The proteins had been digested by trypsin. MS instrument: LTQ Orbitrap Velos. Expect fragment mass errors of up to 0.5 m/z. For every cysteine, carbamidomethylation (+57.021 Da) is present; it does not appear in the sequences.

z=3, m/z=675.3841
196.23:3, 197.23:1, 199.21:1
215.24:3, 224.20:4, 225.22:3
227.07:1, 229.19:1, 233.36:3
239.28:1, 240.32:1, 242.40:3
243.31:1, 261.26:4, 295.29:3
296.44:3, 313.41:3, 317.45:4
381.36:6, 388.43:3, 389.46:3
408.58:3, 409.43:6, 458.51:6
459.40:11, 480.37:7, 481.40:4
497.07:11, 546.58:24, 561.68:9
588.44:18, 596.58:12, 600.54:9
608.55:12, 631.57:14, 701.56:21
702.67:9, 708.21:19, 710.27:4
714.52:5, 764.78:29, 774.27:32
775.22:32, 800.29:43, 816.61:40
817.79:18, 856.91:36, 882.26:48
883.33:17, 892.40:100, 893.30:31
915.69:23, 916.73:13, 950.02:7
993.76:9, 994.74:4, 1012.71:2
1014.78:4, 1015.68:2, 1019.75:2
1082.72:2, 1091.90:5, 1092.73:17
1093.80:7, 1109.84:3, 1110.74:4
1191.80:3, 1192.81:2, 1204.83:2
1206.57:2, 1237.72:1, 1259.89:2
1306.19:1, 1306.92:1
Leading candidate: QLALAIRDEVVDLEAAGIK, probability 0.99
Modifications: none; Theoretical neutral mass: 2023.1314 Da; Precursor error: -0.4 ppm; Intensity explained: 60%; Bonds covered: 13 of 18; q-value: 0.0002; Stretches of unproven order: Q1-L2, R7-E9, G17-K19
Marked peaks:
- 224.20: b2-18
- 295.29: b3-18
- 313.41: b3
- 317.45: y3
- 388.43: y4
- 458.51: y9^2
- 459.40: y5
- 480.37: b5-17
- 497.07: b9-18^2
- 546.58: b10-18^2
- 588.44: y6
- 701.56: y7
- 702.67: y7 isotope
- 708.21: y13^2
- 764.78: y14^2
- 800.29: y15^2
- 816.61: y8
- 817.79: y8 isotope
- 856.91: y16^2
- 892.40: y17^2
- 915.69: y9
- 916.73: y9 isotope
- 1014.78: y10
- 1015.68: y10 isotope
- 1092.73: b10-17
- 1093.80: b10-17 isotope
- 1109.84: b10
- 1191.80: b11-17
- 1192.81: b11-17 isotope